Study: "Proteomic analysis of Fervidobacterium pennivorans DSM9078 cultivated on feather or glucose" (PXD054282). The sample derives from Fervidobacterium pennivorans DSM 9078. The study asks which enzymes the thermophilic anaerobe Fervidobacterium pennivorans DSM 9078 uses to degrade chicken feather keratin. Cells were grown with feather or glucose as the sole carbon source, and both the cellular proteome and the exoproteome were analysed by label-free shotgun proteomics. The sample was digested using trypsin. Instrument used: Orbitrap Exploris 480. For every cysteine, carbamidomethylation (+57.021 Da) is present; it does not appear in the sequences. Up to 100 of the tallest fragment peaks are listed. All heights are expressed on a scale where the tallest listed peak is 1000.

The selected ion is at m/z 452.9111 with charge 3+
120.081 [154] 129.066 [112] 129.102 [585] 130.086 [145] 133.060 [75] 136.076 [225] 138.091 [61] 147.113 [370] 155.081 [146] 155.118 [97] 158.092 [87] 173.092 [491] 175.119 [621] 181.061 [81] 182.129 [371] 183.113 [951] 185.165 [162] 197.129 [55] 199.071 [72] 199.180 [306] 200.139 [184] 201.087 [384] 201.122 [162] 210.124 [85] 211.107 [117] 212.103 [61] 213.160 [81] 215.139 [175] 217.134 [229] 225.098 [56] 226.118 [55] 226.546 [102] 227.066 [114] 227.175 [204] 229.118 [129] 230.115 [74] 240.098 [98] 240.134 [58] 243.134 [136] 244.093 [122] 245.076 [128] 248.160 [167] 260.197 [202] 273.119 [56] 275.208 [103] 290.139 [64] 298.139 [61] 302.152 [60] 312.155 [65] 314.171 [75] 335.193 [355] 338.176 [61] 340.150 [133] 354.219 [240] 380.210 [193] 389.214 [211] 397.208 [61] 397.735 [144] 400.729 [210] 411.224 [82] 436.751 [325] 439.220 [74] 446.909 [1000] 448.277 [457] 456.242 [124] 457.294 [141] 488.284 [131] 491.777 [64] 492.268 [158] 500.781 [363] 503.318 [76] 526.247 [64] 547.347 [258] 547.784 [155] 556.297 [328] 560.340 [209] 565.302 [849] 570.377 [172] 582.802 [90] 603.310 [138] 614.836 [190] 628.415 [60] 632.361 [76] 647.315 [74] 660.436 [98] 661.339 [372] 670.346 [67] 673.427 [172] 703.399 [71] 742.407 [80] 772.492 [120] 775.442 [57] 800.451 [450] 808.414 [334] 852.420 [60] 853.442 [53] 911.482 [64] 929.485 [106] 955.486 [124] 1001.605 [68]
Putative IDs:
* QVEQLRDVVDR - 0.99
PTMs: none
Molecular formula: C56H97N19O20
Calculated monoisotopic mass: 1355.7157 Da
Error: -3.1 ppm
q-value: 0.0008
Source protein: Methyl-accepting chemotaxis protein (Ferpe_1352, H9UD36)
Observed mass: 1355.711 Da
Marked peaks:
175.119: y1
389.214: y3
488.284: y4
603.310: y5
380.210: y6 2+
436.751: y7 2+
500.781: y8 2+
565.302: y9 2+
614.836: y10 2+
158.092: y1-NH3
273.119: y2-NH3
491.777: y8-H2O 2+
492.268: y8-NH3 2+
556.297: y9-H2O 2+
210.124: b2-H2O
211.107: b2-NH3
340.150: b3-NH3
852.420: b7-NH3
582.802: b10-H2O 2+
200.139: a2
446.909: prec-H2O 3+
314.171: int(DVV)
Likely also present: LDQTQVIGKDLK, charge 3, m/z 453.26; its peaks: y1 147.113, b2 229.118, y2 260.197, y4 503.318, y5 560.340, y6 673.427, y7 772.492, y9 1001.605